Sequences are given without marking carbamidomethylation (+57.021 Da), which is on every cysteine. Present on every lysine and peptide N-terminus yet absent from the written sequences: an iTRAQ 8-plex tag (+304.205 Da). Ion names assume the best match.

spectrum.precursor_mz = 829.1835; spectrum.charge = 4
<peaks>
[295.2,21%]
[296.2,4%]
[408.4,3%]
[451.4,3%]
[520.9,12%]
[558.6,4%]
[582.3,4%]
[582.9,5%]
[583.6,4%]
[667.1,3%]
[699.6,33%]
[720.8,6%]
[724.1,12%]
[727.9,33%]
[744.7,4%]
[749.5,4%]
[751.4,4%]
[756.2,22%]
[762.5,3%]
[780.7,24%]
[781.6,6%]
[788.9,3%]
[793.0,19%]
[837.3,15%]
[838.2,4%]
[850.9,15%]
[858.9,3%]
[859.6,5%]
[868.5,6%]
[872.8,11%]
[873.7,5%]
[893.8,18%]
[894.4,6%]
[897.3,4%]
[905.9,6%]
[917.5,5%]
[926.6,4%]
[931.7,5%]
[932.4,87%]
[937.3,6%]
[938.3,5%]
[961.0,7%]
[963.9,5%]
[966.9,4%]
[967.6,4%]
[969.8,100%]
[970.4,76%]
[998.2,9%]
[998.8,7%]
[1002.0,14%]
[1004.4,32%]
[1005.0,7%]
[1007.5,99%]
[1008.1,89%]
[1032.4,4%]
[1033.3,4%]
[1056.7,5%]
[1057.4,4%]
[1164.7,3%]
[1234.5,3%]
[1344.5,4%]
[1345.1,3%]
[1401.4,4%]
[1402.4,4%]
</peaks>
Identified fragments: 295.2 y2 +FE, 408.4 y3 +L, 1164.7 b8, 582.9 b8 2+, 724.1 b11 2+ +PAN, 780.7 b12 2+ +L, 837.3 b13 2+ +L, 872.8 b14 2+ +A, 1002.0 b16 2+ +EE, 850.9 b18 3+ +KD, 893.8 b19 3+ +E, 969.8 b21 3+ +DL, 1007.5 b22 3+ +L
Candidate peptides:
* RAAGEVM(ox)EPANLLAEEKDEDLLFE (99%)
Elemental formula: C130[13C]14H233N35[15N]2O49S | Monoisotopic mass: 3312.7009 Da | Mass error: +1.2 ppm | Share of listed intensity explained: 36% | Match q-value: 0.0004 | Order not fixed by the main ion series: R1-E8, P9-N11, K17-D18, D20-L21, F23-E24

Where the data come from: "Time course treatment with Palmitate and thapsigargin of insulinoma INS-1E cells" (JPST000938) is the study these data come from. Material from Rattus rattus was analysed. The proteins underwent trypsin digestion. Which instrument and fragmentation? LTQ Orbitrap Velos and CID. Fragment m/z values are accurate only to about 0.5.